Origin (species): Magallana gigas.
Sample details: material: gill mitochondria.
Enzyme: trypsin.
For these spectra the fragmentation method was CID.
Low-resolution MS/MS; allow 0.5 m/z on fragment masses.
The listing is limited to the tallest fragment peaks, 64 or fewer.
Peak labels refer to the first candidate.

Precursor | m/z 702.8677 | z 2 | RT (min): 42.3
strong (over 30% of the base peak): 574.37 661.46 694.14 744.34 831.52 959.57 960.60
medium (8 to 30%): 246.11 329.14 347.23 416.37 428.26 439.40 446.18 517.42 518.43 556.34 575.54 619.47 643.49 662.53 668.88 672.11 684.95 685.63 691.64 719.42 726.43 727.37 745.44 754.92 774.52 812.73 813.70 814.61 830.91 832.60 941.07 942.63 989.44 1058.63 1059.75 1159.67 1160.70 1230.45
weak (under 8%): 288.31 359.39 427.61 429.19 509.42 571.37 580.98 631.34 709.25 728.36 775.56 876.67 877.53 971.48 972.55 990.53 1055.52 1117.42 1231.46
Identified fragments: y2 +LR at 288.31, y3 +A at 359.39, y4 +G at 416.37, y5 +T at 517.42, y6 +G at 574.37, y7 +S at 661.46, y8 +I at 774.52, y9 +G at 831.52, y10 +Q at 959.57, y11 +V at 1058.63, y12 +T at 1159.67, b2 +NM at 246.11, b3 +T at 347.23, b4 +V at 446.18, b6 +QG at 631.34, b7 +I at 744.34, b10 +SGT at 989.44, y12-H2O++ at 571.37, b3-H2O at 329.14, b4-H2O at 428.26, b7-H2O at 726.43, b10-H2O at 971.48, b5-H2O or y6-H2O at 556.34, p-H2O++ at 694.14, y6 isotope at 575.54, y7 isotope at 662.53, b7 isotope at 745.44, y8 isotope at 775.56, y9 isotope at 832.60, y10 isotope at 960.60, b10 isotope at 990.53, y11 isotope at 1059.75, y12 isotope at 1160.70
Potential peptides:
  NMTVQGISGTGALR, 99%
Modifications: none
Theoretical neutral mass: 1403.7191 Da
Bond coverage: 11 of 13
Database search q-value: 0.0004
Neutral mass: 1403.721 Da